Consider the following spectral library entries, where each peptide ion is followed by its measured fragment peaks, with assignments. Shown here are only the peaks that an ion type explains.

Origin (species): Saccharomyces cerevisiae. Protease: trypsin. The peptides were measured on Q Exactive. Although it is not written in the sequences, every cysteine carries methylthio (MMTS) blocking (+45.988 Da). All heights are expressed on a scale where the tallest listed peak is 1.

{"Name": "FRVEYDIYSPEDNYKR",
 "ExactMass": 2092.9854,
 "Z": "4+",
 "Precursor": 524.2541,
 "msms": [[1008.470,0.08,"y8"],[923.458,0.23,"b7"],[921.444,0.28,"y7"],[824.384,0.21,"y6"],[810.374,1.00,"b6"],[695.345,0.35,"b5"],[586.267,0.04,"y9²⁺"],[580.316,0.16,"y4"],[532.287,0.26,"b4"],[504.742,0.17,"y8²⁺"],[461.223,0.54,"y7²⁺"],[287.148,0.05,"b2-NH3"],[251.102,0.05,"internal YS"],[227.102,0.09,"internal PE"],[223.107,0.16,"internal YS-CO"],[199.107,0.09,"internal PE-CO"],[185.092,0.09,"internal SP"],[175.119,0.21,"y1"]]}
Match probability: 0.99

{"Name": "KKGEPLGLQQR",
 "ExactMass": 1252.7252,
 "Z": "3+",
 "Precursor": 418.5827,
 "msms": [[714.425,0.09,"y6"],[710.416,0.08,"b7"],[601.341,1.00,"y5"],[584.316,0.06,"y5-NH3"],[544.319,0.13,"y4"],[540.313,0.09,"b5"],[443.259,0.08,"b4"],[431.235,0.38,"y3"],[414.209,0.10,"y3-NH3"],[303.177,0.11,"y2"],[286.151,0.08,"y2-NH3"],[262.149,0.10,"b5-NH3²⁺"],[175.119,0.23,"y1"],[129.102,0.28,"b2²⁺"],[101.071,0.07,"Imm-Q"]]}
Match probability: 0.99